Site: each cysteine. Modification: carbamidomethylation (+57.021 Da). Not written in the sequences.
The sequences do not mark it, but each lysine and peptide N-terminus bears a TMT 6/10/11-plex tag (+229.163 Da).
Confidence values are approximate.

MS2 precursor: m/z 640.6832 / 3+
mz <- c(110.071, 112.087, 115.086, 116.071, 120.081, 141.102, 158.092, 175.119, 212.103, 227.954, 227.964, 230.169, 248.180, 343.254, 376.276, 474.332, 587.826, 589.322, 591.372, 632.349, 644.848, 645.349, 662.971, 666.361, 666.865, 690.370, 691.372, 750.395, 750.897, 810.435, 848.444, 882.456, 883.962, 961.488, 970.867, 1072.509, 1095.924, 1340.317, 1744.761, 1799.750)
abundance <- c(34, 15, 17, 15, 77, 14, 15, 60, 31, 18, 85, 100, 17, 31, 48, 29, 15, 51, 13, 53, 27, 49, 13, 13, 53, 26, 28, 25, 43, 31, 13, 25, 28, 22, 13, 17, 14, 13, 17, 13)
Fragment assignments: imm(R-NH3) (112.087) | imm(F) (120.081) | y1-NH3 (158.092) | y1 (175.119) | intact tag (230.169) | b1 (343.254) | b8²⁺ (587.826) | b3 (589.322) | y5 (632.349) | b9²⁺ (644.848) | y11²⁺ (666.361) | b4 (690.370) | b11²⁺ (750.395) | b11²⁺ isotope (750.897) | y8 (961.488)
ID: LMDTLRNTNPNFVR
ID confidence: secure, 99%
Alternative assignments: none in contention
Mods: only the fixed ones | Elemental formula: C80[13C]4H139N24[15N]O24S | Calculated monoisotopic mass: 1919.0250 Da | Precursor mass error: +1.4 ppm | Explained intensity: 47% | Neutral mass: 1919.028 Da | Residues whose order the peaks leave open: M2-D3, L5-R6, N7-T8, P10-N11, F12-V13

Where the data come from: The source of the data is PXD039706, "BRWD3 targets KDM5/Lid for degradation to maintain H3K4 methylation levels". This sample is of Drosophila melanogaster origin. The sample: material: embryos; time: 18-24 h after egg laying; extract: anti-HA immunoprecipitation; mixed conditions: BRWD3-HA IP and Oregon-R control IP, 3 replicates each. The peptides result from digestion with trypsin. Recorded with HCD fragmentation (instrument: Orbitrap Fusion).